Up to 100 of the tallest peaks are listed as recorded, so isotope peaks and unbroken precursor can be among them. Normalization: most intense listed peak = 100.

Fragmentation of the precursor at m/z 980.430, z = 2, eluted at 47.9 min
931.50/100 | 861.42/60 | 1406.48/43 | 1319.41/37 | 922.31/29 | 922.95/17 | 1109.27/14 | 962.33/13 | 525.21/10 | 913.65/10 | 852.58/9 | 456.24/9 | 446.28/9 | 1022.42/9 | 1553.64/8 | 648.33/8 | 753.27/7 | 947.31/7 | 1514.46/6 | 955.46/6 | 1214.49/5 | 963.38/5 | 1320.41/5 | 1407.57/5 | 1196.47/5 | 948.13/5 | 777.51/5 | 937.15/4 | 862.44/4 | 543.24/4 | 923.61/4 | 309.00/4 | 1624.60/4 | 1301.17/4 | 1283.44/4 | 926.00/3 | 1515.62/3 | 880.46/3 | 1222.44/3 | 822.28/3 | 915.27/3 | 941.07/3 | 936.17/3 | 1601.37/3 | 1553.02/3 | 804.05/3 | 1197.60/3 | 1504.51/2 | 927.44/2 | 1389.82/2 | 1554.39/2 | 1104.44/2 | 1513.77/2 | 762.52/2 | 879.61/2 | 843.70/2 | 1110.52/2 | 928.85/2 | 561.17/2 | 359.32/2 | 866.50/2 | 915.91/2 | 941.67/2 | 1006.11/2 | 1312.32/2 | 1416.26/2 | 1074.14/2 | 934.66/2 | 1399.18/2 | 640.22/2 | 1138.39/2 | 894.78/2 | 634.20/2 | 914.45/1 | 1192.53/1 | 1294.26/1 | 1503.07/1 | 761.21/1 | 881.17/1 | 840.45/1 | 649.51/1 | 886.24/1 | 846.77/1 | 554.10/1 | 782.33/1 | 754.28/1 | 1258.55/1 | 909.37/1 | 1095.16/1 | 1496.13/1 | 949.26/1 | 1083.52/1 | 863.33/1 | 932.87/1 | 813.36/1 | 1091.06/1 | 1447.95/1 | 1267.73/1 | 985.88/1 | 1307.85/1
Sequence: S(+79.97)APAFSPISC(+57.02)TLSDSPSR
Assignment confidence: very strong
Mods: phosphorylation on S1 and carbamidomethylation on C10 | Elemental formula: C79H127N22O32PS | Share of listed intensity explained: 60% | Bonds covered: 11 of 17 | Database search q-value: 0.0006 | Species: Mus musculus
Matched peaks:
parent-H3PO4^2	931.50
y16^2	861.42
y13	1406.48
y12	1319.41
y10	1109.27
y16-H2O^2	852.58
b5-H3PO4	456.24
y4	446.28
y9	1022.42
y14	1553.64
y6	648.33
b8-H3PO4	753.27
b14	1514.46
b12-H3PO4	1214.49
y12+i	1320.41
y13+i	1407.57
y14^2	777.51
b4-H3PO4	309.00
y15	1624.60
b14+i	1515.62
y11	1222.44
b15	1601.37
b7-H3PO4	640.22
y6+i	649.51
b8-H3PO4+i	754.28

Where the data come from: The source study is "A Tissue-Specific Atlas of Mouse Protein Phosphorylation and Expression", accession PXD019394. The sample material stems from Mus musculus. Experimental condition: run type: fraction series; material: testis; extract: phosphopeptides, SCX-IMAC enrichment; fraction: 3. Proteins were cut into peptides with trypsin. These are CID spectra acquired on LTQ Orbitrap. MS2 resolution: low (0.5 m/z tolerance).